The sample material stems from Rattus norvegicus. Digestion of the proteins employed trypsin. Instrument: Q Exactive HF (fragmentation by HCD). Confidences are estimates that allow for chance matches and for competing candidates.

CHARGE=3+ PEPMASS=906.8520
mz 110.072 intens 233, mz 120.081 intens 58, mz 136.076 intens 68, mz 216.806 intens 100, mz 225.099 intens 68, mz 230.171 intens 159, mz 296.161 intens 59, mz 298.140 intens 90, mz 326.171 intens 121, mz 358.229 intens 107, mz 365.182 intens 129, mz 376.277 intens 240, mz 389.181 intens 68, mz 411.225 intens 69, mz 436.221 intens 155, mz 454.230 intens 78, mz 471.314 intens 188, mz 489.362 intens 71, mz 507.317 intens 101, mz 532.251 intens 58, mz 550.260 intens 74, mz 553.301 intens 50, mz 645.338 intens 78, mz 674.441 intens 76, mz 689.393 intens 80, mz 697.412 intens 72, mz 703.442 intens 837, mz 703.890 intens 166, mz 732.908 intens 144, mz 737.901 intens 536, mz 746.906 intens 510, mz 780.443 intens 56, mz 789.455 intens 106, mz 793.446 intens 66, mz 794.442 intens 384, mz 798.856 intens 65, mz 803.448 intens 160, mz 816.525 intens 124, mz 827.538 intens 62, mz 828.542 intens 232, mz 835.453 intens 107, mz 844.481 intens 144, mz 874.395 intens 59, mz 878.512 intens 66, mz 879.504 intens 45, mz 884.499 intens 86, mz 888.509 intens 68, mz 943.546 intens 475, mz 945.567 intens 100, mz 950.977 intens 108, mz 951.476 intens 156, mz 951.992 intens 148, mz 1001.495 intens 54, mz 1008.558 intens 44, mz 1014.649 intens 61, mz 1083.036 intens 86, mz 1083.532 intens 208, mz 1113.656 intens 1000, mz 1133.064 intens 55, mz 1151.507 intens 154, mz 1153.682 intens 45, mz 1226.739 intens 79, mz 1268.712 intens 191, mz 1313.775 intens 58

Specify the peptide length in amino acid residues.
20 residues in total.

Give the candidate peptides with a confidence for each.
1. [+229.1629]-QLPEFVPLDHSIPAEIPVMK[+229.1629] [99%]

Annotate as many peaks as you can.
y_1 (376.277), y_2 (507.317), y_4 (703.442), y_5 (816.525), y_6 (945.567), y_8 (1113.656), y_9 (1226.739), y_10 (1313.775), y_14^2 (888.509), b_1 (358.229), b_2 (471.314), b_4 (697.412), b_5 (844.481), b_6 (943.546), b_8 (1153.682), b_9 (1268.712), b_11^2 (746.906), b_12^2 (803.448), b_16^2 (1008.558), y_14-H2O^2 (879.504), b_11-H2O^2 (737.901), b_12-H2O^2 (794.442), internal HS (225.099), internal PAE (298.140), internal PLD (326.171), internal IPAE (411.225), internal PLDHS (550.260), immonium H (110.072), immonium F (120.081), tag ion (230.171)